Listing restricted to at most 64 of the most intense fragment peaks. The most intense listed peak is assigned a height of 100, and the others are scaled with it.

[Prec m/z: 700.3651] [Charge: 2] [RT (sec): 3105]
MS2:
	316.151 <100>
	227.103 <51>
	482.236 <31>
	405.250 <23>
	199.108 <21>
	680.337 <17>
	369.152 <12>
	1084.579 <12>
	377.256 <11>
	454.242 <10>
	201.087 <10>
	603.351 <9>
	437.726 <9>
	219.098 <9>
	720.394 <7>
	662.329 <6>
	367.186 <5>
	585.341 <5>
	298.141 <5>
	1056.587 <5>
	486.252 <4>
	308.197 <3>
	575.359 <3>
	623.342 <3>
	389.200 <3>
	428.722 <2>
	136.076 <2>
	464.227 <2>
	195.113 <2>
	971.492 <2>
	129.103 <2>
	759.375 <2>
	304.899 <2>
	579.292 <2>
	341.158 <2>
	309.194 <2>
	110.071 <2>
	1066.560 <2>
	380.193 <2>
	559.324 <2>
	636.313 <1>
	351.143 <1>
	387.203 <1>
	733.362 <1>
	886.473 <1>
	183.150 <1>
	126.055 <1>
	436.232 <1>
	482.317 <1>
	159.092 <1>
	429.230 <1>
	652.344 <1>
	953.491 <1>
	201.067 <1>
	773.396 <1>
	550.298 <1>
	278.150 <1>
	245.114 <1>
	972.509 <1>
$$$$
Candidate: SGSHIPTPPPIPEA - 50% or SGSHLPTPPPIPEA - 50%
Measured neutral mass: 1398.716 Da
Marked peaks (top candidate):
  110.071 Imm-H
  195.113 internal PP
  199.108 internal PT
  201.087 y2-H2O
  219.098 y2
  227.103 internal PE
  298.141 y3-H2O
  308.197 internal PPI
  316.151 y3
  341.158 a4
  351.143 b4-H2O
  369.152 b4
  380.193 b8-H2O++
  389.200 b8++
  405.250 internal PPPI
  428.722 b9-H2O++
  437.726 b9++
  454.242 a5
  464.227 b5-H2O
  482.236 b5
  486.252 b10++
  579.292 b6
  603.351 internal PTPPPI
  623.342 y6
  652.344 a7
  662.329 b7-H2O
  680.337 b7
  720.394 y7
  759.375 b8-H2O
  953.491 b10-H2O
  971.492 b10
  1056.587 a11
  1084.579 b11

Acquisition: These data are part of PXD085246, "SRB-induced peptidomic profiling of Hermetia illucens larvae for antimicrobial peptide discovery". Sample: Hermetia illucens. The study looks for antimicrobial peptides that black soldier fly larvae make when challenged with the sulfate-reducing bacterium Desulfovibrio vulgaris. Fifth-instar larvae injected with D. vulgaris were compared with untreated control larvae by peptidomics, and upregulated peptides were screened as antimicrobial candidates. Recorded for this sample: material: whole larvae; time: fifth-instar larvae, 24 h after challenge; treatment: untreated control; extract: 8 M urea lysate, ultrafiltration filtrate (peptides). No protease was added before measurement. The peptide ions were fragmented by HCD; the mass spectrometer was Q Exactive HF-X.